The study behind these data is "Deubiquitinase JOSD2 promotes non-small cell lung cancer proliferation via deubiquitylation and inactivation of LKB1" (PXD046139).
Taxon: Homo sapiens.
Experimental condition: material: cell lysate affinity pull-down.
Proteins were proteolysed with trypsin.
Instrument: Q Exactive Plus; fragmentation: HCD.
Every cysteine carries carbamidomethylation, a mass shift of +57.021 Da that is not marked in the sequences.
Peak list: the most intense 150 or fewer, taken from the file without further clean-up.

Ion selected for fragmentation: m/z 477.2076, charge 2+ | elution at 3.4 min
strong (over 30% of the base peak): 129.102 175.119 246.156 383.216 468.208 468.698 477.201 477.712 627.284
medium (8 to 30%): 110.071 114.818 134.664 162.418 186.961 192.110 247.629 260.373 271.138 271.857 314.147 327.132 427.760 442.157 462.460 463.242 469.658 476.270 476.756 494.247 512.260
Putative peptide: [Gln->pyro-Glu]-QNTDEHAR (prob. 0.99)
Molecular formula: C37H56N14O16; Bonds covered: 5 of 7; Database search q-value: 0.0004; Organism: Homo sapiens; Observed mass: 952.401 Da; Order not fixed by the main ion series: Q1-T3
Annotated peaks: 175.119 -> y1; 246.156 -> y2; 383.216 -> y3; 512.260 -> y4; 627.284 -> y5; 314.147 -> y5^2; 327.132 -> b3; 442.157 -> b4; 494.247 -> y4-H2O; 247.629 -> y4-H2O^2; 468.698 -> precursor-NH3^2; 110.071 -> immonium H